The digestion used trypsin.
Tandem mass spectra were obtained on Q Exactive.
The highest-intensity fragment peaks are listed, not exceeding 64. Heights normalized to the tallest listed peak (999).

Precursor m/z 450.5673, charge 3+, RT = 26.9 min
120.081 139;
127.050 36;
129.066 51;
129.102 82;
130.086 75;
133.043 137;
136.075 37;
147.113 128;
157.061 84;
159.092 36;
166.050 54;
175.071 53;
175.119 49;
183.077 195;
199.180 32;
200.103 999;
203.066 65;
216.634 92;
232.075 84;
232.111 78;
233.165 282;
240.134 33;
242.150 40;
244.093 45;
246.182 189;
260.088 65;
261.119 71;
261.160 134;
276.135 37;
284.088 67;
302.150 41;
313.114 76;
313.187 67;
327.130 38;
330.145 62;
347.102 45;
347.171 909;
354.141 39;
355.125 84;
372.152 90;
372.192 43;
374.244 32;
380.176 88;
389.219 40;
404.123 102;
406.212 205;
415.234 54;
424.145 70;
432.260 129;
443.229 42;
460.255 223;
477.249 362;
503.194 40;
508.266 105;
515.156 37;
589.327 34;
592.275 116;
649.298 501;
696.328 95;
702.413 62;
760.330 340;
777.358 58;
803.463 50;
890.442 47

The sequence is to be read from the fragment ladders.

From precursor m/z 450.5673 and charge 3+, the neutral mass comes to 1348.680 Da.

y series read C-terminus first; origin at water plus a proton (19.018):
y1 147.113: +128.095 = K
y2 246.182: +99.069 = V
y3 406.212: +160.030 = C(+57.02)
y4 477.249: +71.037 = A
y5 592.275: +115.026 = D
y6 649.298: +57.023 = G
y7 777.358: +128.060 = Q
y8 890.442: +113.084 = L/I
Gap between the last y ion and the whole peptide (MH+): 459.25 = residues not identified by this step

b-ion ladder, read starting at the N-terminus, from a single proton (1.007):
b2 200.103: +199.096 = perhaps A + Q (order unknown)
b3 347.171: +147.068 = F
b4 460.255: +113.084 = L/I

Reading, N- to C-terminus: [199.096]FLLQGDAC[Carbamidomethyl]VK (unresolved stretches are given as masses). Read L as L or I.

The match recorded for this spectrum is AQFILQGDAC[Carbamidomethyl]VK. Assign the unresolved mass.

199.096 = AQ (calculated 199.096)
The whole peptide comes to 1348.681 Da, against 1348.680 measured.

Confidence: very high, 99%
Assignments: 120.081 imm. F, 129.102 y1-H2O, 130.086 y1-NH3, 133.043 imm. C(cam), 147.113 y1, 183.077 b2-NH3, 200.103 b2, 232.075 AC[Carbamidomethyl] internal, 233.165 FI-CO internal, 242.150 LQ internal, 244.093 GDA internal, 246.182 y2, 261.160 FI internal, 276.135 QF internal, 330.145 b3-NH3, 347.102 DAC[Carbamidomethyl] internal, 347.171 b3, 372.152 QGDA internal, 374.244 FIL internal, 380.176 y7-H2O^2+, 389.219 QFI internal, 404.123 GDAC[Carbamidomethyl] internal, 406.212 y3, 432.260 a4, 443.229 b4-NH3, 460.255 b4, 477.249 y4, 592.275 y5, 649.298 y6, 760.330 y7-NH3, 777.358 y7, 890.442 y8